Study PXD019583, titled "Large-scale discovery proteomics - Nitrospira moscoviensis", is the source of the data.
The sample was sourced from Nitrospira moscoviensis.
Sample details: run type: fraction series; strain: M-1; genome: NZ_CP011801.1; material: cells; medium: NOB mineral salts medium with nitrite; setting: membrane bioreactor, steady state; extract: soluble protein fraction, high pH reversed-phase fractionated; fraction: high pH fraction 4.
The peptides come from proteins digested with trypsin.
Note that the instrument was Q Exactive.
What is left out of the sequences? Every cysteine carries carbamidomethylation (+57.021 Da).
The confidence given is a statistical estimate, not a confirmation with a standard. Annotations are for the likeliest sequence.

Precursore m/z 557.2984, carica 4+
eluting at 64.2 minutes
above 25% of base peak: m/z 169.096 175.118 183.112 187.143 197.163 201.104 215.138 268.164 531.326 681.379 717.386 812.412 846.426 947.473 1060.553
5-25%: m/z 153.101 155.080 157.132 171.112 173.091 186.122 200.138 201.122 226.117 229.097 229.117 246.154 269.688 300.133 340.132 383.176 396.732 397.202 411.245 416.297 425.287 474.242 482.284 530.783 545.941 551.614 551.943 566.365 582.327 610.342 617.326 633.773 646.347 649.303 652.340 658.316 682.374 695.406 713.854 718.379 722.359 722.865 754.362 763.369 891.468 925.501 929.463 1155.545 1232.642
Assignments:
m/z 416.297: y3+ +RLK
m/z 531.326: y4+ +D
m/z 646.347: y5+ +D
m/z 717.386: y6+ +A
m/z 846.426: y7+ +E
m/z 947.473: y8+ +T
m/z 474.242: y8++
m/z 1060.553: y9+ +L
m/z 530.783: y9++
m/z 1232.642: y11+ +TA
m/z 652.340: y12++ +A
m/z 171.112: b2+ +IG
m/z 566.365: b6+
m/z 695.406: b7+ +E
m/z 396.732: b8++ +P
m/z 200.138: y3-NH3++
m/z 929.463: y8-H2O+
m/z 153.101: b2-H2O+
m/z 682.374: b14-NH3++
m/z 268.164: int. PAV
Assignment: IGKPAVEPMATALTEADDRLK, almost certain, 99%
Calculated monoisotopic mass: 2225.1726 Da
Mass error: -3.6 ppm
Explained intensity: 34%
Cleavages seen: 13 of 20
Species: Nitrospira moscoviensis
Measured neutral mass: 2225.164 Da
Stretches of unproven order: I1-G2, K3-V6, T11-A12, R19-K21